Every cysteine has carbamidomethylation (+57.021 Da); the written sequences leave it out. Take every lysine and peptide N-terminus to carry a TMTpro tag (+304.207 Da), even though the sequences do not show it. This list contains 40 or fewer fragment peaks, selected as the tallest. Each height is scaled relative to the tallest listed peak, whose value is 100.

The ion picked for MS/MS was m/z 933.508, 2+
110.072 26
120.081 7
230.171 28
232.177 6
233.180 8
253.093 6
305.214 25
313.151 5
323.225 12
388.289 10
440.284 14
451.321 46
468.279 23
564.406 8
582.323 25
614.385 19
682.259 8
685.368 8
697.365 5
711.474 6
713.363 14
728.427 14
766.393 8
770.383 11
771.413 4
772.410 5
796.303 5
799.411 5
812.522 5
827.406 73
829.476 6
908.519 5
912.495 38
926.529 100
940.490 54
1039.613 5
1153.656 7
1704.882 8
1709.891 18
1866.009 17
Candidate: YNMGGIPTNYK
Certainty: 99%
Theoretical neutral mass: 1865.0003 Da
Intensity explained: 74%
Bonds covered: 10 of 10
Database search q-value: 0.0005
Peptide ends: one end was not made by the enzyme
Residues the ladder does not order: none
Fragment ions: 451.321 (y_1); 614.385 (y_2); 728.427 (y_3); 829.476 (y_4); 926.529 (y_5); 1039.613 (y_6); 1153.656 (y_8); 468.279 (b_1); 582.323 (b_2); 713.363 (b_3); 770.383 (b_4); 827.406 (b_5); 940.490 (b_6); 908.519 (y_5-H2O); 440.284 (a_1); 685.368 (a_3); 799.411 (a_5); 912.495 (a_6); 1866.009 (p); 313.151 (internal-PTN); 305.214 (intact tag)

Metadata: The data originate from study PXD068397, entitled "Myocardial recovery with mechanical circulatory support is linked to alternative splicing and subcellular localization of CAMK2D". Sampled organism(s): Homo sapiens. Protein digestion was performed with trypsin. Note that the instrument was Q Exactive HF-X. Processing: isotope clusters collapsed and converted to charge 1; other peaks left as measured.